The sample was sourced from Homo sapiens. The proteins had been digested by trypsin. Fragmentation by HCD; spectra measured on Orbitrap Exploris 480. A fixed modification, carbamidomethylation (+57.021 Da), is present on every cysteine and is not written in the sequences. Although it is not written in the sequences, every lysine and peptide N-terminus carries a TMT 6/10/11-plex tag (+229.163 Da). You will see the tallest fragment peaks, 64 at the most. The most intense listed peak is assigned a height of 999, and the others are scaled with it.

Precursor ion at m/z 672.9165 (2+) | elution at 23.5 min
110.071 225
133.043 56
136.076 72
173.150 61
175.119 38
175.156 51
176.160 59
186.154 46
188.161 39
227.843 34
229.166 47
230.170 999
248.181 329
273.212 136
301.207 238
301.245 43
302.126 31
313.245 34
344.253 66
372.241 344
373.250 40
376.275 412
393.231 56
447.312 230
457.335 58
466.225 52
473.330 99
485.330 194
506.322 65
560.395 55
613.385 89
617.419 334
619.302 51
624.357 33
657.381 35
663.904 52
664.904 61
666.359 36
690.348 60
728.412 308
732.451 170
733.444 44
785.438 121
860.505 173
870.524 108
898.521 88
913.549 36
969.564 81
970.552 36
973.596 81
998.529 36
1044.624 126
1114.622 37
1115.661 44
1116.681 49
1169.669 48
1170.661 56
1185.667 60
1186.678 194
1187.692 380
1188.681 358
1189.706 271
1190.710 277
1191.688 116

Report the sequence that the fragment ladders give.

The precursor ion at m/z 672.9165 carries charge 2+, so its neutral mass is 1343.818 Da.

Here is the y series, read from the C-terminus and starting from water plus a proton (19.018):
y1 376.275: +357.257 = K(+229.16)
y2 447.312: +71.037 = A
y3 560.395: +113.083 = L/I
y4 617.419: +57.024 = G
y5 732.451: +115.032 = D
y6 860.505: +128.054 = Q
y7 973.596: +113.091 = L/I
y8 1044.624: +71.028 = A
From the final y ion to the full peptide (MH+): 300.20 = A with the terminal +229.16

For the b series, read from the N-terminus and start from a proton (1.007):
b1 301.207: +300.200 = A with the terminal +229.16
b2 372.241: +71.034 = A
b3 485.330: +113.089 = L/I
b4 613.385: +128.055 = Q
b5 728.412: +115.027 = D
b6 785.438: +57.026 = G
b7 898.521: +113.083 = L/I
b8 969.564: +71.043 = A
Last b -> MH+ - H2O (whole peptide): 357.25 = K(+229.16)

This spectrum was matched to AAIQDGLAK, which has a computed mass of 1343.818 Da. The steps do not tell L from I, so the letters chosen there are not shown by the ladders.

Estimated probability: 0.99
Marked peaks: {"whole tag": 230.170, "y1": 376.275, "b2": 372.241, "y4": 617.419, "b5": 728.412, "b1": 301.207, "y2": 447.312, "b3": 485.330, "y6": 860.505, "y5": 732.451, "a1": 273.212, "y8": 1044.624, "b6": 785.438, "a7": 870.524, "b4": 613.385, "b7": 898.521, "b8": 969.564, "y7": 973.596, "a2": 344.253, "a3": 457.335, "y3": 560.395, "p-18^2": 663.904}